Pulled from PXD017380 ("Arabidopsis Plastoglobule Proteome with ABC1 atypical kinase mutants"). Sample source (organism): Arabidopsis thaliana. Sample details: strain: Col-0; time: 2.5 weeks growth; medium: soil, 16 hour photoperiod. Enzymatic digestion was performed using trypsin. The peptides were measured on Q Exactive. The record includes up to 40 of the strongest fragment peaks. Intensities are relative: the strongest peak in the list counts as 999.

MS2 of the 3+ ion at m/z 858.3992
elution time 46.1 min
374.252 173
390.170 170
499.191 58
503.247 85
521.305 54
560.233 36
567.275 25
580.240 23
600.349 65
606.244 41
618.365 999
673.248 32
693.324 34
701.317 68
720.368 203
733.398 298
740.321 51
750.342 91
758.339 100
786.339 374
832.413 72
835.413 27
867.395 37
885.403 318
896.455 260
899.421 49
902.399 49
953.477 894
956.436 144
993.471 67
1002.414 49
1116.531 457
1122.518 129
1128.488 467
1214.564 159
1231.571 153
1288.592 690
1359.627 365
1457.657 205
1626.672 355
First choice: SEIPEYLN(-nh3)GEVAGDYGYDPFGLGK, long shot
Interpreted peaks: 390.170 int. PEY | 618.365 y6 | 701.317 b6-H2O | 733.398 y7 | 832.413 b7 | 896.455 y8 | 953.477 y9 | 1116.531 y10 | 1122.518 y21++ | 1214.564 b11 | 1231.571 y11 | 1288.592 y12 | 1359.627 y13 | 1457.657 b14